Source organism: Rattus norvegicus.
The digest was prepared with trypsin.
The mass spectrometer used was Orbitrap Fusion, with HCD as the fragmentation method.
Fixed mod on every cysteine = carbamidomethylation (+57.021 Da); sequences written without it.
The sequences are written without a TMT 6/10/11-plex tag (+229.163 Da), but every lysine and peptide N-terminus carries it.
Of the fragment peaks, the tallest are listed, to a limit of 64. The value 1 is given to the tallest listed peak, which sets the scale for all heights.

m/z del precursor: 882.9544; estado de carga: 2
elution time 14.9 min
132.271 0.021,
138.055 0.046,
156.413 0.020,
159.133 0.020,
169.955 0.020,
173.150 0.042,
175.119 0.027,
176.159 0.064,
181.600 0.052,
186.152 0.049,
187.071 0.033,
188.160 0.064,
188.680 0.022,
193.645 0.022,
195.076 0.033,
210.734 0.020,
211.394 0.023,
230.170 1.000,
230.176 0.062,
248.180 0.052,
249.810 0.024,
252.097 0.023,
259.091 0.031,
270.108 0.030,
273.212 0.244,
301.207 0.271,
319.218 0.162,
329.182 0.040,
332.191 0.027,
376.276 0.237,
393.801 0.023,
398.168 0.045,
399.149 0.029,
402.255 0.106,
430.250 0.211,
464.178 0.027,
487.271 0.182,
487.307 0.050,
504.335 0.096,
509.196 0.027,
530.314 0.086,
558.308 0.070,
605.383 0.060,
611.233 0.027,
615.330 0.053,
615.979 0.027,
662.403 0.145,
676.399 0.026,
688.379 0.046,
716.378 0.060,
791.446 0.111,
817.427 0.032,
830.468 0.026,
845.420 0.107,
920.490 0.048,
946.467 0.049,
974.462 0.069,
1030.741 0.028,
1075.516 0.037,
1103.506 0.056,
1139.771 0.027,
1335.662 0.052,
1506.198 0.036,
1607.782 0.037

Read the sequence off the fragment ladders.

With a charge of 2+, the precursor at m/z 882.9544 amounts to 1763.894 Da as a neutral molecule.

From the C-terminus, the y series, with water plus one proton (19.018) as its origin:
y1 376.276: +357.258 = K(+229.16)
y2 504.335: +128.059 = Q
y3 605.383: +101.048 = T
y4 662.403: +57.020 = G
y5 791.446: +129.043 = E
y6 920.490: +129.044 = E
y? 1335.662: +415.172 = an open gap
MH+ minus the last y ion: 429.24 = a gap that may be A + E, after taking off the terminal +229.16 (this step gives no order)

In the b series, reading runs from the N-terminus and begins at a proton (1.007):
b1 301.207: +300.200 = A with the terminal +229.16
b2 430.250: +129.043 = E
b3 487.271: +57.021 = G
b4 558.308: +71.037 = A
b5 615.330: +57.022 = G
b6 716.378: +101.048 = T
b7 845.420: +129.042 = E
b8 974.462: +129.042 = E
b9 1103.506: +129.044 = E

The assignment is AEGAGTEEEGTQK, and calculation gives its mass as 1763.894 Da.

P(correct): 99%
Peak identities:
* 376.276 = y1
* 504.335 = y2
* 605.383 = y3
* 662.403 = y4
* 791.446 = y5
* 920.490 = y6
* 1335.662 = y11
* 301.207 = b1
* 430.250 = b2
* 487.271 = b3
* 558.308 = b4
* 615.330 = b5
* 716.378 = b6
* 845.420 = b7
* 974.462 = b8
* 1103.506 = b9
* 487.307 = y2-NH3
* 273.212 = a1
* 402.255 = a2
* 530.314 = a4
* 688.379 = a6
* 817.427 = a7
* 946.467 = a8
* 1075.516 = a9
* 187.071 = int. EG
* 259.091 = int. EE
* 230.170 = whole tag